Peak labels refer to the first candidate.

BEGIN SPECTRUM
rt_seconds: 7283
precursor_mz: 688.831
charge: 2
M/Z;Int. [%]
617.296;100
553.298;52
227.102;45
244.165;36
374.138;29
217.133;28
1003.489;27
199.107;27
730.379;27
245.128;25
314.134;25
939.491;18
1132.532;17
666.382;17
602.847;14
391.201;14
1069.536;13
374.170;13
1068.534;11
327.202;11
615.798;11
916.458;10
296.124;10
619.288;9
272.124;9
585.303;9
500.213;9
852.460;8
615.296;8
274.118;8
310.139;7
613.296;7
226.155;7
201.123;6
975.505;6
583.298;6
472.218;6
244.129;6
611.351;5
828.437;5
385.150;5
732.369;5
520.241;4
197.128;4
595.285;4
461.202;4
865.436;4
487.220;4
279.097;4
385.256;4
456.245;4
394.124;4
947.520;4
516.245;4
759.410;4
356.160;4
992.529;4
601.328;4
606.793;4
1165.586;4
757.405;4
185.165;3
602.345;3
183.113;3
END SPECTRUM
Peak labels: 244.165 is y2 +PK, 391.201 is y3 +M[+15.9949], 520.241 is y4 +E, 617.296 is y5 +P, 730.379 is y6 +L, 916.458 is y7 +W, 1003.489 is y8 +S, 1132.532 is y9 +E, 615.296 is y10++ +P, 245.128 is b2 +FP, 374.170 is b3 +E, 461.202 is b4 +S, 226.155 is y2-H2O, 327.202 is y3-CH4SO, 456.245 is y4-CH4SO, 553.298 is y5-CH4SO, 666.382 is y6-CH4SO, 852.460 is y7-CH4SO, 939.491 is y8-CH4SO, 1068.534 is y9-CH4SO, 1165.586 is y10-CH4SO, 583.298 is y10-CH4SO++, 356.160 is b3-H2O, 217.133 is a2, 199.107 is int(PE-CO), 227.102 is int(PE), 274.118 is int(SW), 296.124 is int(PES-H2O), 314.134 is int(PES), 374.138 is int(PEM[+15.9949]), 487.220 is int(LPEM[+15.9949]), 500.213 is int(PESW), 516.245 is int(ESWL), 613.296 is int(PESWL), 615.798 is y10++ isotope, 1069.536 is y9-CH4SO isotope
Peptide: FPESWLPEM[+15.9949]PK (prob. 99%)
Modifications: oxidation on M9 | Chemical formula: C65H93N13O18S | Cleavages seen: 9 of 10

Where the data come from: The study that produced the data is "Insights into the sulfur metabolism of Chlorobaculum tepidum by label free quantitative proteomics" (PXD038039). Sample from Chlorobaculum tepidum TLS. Protease: trypsin. Fragmented using HCD.